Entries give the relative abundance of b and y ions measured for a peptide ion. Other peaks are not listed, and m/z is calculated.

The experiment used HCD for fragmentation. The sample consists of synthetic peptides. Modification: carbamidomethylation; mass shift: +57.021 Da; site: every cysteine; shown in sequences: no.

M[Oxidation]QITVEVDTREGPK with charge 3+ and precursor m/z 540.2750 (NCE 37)
- 147.113 ... 99 y1
- 244.166 ... 31 y2
- 276.101 ... 45 b2
- 301.187 ... 38 y3
- 344.193 ... 79 y6^2+
- 389.185 ... 33 b3
- 430.230 ... 11 y4
- 451.241 ... 11 y8^2+
- 515.762 ... 53 y9^2+
- 565.296 ... 47 y10^2+
- 586.331 ... 11 y5
- 615.820 ... 63 y11^2+
- 672.362 ... 30 y12^2+
- 687.378 ... 100 y6
- 802.405 ... 88 y7
- 901.474 ... 71 y8
- 1030.516 ... 85 y9
- 1129.585 ... 31 y10

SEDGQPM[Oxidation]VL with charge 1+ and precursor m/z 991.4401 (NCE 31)
- 217.082 ... 3 b2
- 231.170 ... 2 y2
- 332.109 ... 4 b3
- 378.206 ... 7 y3
- 389.130 ... 2 b4
- 475.258 ... 100 y4
- 517.189 ... 5 b5
- 614.242 ... 2 b6
- 761.277 ... 4 b7

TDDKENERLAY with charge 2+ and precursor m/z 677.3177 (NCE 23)
- 182.081 ... 3 y1
- 217.082 ... 4 b2
- 253.118 ... 3 y2
- 332.109 ... 5 b3
- 366.202 ... 1 y3
- 460.204 ... 4 b4
- 494.720 ... 4 b8^2+
- 511.767 ... 18 y8^2+
- 522.303 ... 5 y4
- 551.262 ... 14 b9^2+
- 569.280 ... 100 y9^2+
- 586.781 ... 65 b10^2+
- 589.246 ... 7 b5
- 626.794 ... 9 y10^2+
- 651.346 ... 3 y5
- 703.289 ... 2 b6
- 765.389 ... 13 y6
- 832.332 ... 3 b7
- 894.432 ... 16 y7
- 988.433 ... 2 b8
- 1022.527 ... 2 y8
- 1101.517 ... 1 b9
- 1137.553 ... 2 y9
- 1172.554 ... 1 b10

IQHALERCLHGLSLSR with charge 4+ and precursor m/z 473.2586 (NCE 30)
- 175.119 ... 9 y1
- 242.150 ... 13 b2
- 262.151 ... 5 y2
- 375.235 ... 5 y3
- 379.209 ... 3 b3
- 385.219 ... 5 y7^2+
- 420.221 ... 8 b10^3+
- 439.228 ... 3 b11^3+
- 462.267 ... 26 y4
- 504.609 ... 12 y13^3+
- 504.756 ... 2 b8^2+
- 550.295 ... 100 y14^3+
- 575.351 ... 5 y5
- 592.981 ... 9 y15^3+
- 599.827 ... 2 y10^2+
- 632.373 ... 32 y6
- 664.349 ... 9 y11^2+
- 720.891 ... 19 y12^2+
- 756.409 ... 32 y13^2+
- 769.432 ... 5 y7